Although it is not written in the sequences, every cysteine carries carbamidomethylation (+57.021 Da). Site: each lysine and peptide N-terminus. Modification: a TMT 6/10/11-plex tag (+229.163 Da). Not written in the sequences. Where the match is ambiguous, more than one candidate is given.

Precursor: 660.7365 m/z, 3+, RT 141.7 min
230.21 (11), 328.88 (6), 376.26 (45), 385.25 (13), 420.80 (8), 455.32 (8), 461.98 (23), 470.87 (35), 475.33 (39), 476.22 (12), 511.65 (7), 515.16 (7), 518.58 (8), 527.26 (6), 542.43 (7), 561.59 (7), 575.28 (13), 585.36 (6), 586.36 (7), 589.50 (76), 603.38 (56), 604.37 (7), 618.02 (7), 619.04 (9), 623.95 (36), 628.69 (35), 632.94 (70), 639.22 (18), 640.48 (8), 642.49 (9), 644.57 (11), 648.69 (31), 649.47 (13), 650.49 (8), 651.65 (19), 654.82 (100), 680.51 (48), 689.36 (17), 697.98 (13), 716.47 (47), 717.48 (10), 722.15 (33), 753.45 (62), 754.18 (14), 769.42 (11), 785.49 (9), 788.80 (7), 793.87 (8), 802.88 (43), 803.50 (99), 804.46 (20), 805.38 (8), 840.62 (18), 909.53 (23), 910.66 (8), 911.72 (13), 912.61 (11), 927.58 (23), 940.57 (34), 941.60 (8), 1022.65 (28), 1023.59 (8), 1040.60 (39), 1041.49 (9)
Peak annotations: {"y1": 376.26, "y2": 475.33, "y3": 603.38, "y4": 716.47, "y5": 803.50, "y6": 940.57, "y6++": 470.87, "y7++": 527.26, "b3": 542.43, "b5": 769.42, "b5++": 385.25, "b7": 927.58, "b8": 1040.60, "b9++": 589.50, "b10++": 632.94, "b11++": 689.36, "b12++": 753.45, "b13++": 802.88, "y3-H2O": 585.36, "y3-NH3": 586.36, "y5-H2O": 785.49, "b7-H2O": 909.53, "b7-H2O++": 455.32, "b8-H2O": 1022.65, "b10-H2O++": 623.95, "b11-H2O++": 680.51, "y13++ or b6": 840.62, "precursor-H2O+++": 654.82, "y2 isotope": 476.22, "y3 isotope": 604.37, "y4 isotope": 717.48, "y5 isotope": 804.46, "b7-H2O isotope": 910.66, "y6 isotope": 941.60, "b8 isotope": 1041.49}
ID: AIQNLASIHSLQVK
Estimated confidence: 99%
Modifications: only the fixed ones
Formula: C83[13C]8H156N22[15N]2O24
Share of listed intensity explained: 74%
Cleavages seen: 9 of 13
Observed mass: 1979.188 Da

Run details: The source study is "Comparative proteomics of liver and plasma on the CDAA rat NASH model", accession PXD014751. Species sampled: Rattus norvegicus. Experimental condition: strain: Han Wistar (RjHan:WI); time: 12 weeks on diet; diet: CDAA and CSAA animals mixed in one TMT plex. Cleaved with trypsin. Run on Orbitrap Fusion Lumos, fragmented with CID. Expect fragment mass errors of up to 0.5 m/z.